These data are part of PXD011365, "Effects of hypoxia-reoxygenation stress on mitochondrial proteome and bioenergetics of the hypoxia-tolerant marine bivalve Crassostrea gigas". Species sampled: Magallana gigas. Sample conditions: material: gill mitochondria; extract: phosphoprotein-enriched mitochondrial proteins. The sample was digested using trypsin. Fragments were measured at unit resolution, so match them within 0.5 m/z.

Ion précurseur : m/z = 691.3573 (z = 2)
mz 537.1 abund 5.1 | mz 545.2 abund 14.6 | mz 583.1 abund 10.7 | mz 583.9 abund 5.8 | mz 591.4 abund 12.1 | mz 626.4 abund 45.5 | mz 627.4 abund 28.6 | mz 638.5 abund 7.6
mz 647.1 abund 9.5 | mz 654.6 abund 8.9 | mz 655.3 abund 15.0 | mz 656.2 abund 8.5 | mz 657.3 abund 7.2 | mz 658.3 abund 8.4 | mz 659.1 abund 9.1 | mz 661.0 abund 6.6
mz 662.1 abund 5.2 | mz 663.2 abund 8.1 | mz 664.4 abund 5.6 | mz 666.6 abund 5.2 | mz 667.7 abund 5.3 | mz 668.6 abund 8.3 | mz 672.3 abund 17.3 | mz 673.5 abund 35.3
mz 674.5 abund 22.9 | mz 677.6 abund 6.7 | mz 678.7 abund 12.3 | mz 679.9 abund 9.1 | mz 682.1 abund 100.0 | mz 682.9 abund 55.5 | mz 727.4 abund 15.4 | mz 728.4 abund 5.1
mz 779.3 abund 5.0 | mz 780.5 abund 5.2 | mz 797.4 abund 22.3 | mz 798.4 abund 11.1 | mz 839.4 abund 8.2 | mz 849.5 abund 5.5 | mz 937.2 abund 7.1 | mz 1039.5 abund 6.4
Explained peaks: y4+ = 537.1; y6+ +PY = 797.4; y8+ +NK = 1039.5; y10++ +AA = 591.4; y6-NH3+ = 780.5; y6+ M+1 = 798.4
Top hit: EAAANKPYYLNK
Certainty: very high, 98%
Precursor error: -2.7 ppm
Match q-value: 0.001